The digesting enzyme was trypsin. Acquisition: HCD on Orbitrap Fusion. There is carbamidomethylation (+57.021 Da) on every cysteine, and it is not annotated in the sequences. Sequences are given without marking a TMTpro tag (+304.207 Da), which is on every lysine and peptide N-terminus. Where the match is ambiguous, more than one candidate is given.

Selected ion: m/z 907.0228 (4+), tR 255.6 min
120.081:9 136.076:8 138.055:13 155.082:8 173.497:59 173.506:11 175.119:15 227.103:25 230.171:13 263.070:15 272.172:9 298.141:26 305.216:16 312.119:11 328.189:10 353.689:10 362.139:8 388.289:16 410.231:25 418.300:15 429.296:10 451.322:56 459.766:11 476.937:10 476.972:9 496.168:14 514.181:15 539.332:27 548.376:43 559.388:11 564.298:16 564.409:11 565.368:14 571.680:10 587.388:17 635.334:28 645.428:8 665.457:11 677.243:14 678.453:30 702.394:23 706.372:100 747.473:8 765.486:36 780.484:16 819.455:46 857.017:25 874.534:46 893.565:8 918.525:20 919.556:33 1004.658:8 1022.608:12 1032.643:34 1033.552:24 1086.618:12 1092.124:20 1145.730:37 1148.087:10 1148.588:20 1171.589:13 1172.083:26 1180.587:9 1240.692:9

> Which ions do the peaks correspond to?
451.322 -> y_1, 874.534 -> y_6, 548.376 -> y_2, 1145.730 -> b_8, 765.486 -> b_4, 1032.643 -> b_7, 919.556 -> b_6, 678.453 -> b_3, 539.332 -> y_10(3+), 298.141 -> internal PEA, 857.017 -> y_11(2+), 1092.124 -> y_16(2+), 305.216 -> whole tag, 418.300 -> b_1, 565.368 -> b_2, 1086.618 -> y_8, 571.680 -> y_11(3+), 1240.692 -> y_19(2+), 120.081 -> Imm-F, 747.473 -> b_4-H2O

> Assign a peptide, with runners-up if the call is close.
1. LFISPGLLPEAPTQSGPPKPDPAGTPK (confidence 99%)
Probably co-isolated: SGDAAIVDMVPGKPM[+15.9949]CVESFSDYPPLGR (4+, m/z 905.71): 175.119 -> y_1, 564.298 -> b_3, 635.334 -> b_4, 702.394 -> y_6, 706.372 -> b_5, 819.455 -> b_6, 918.525 -> b_7, 1033.552 -> b_8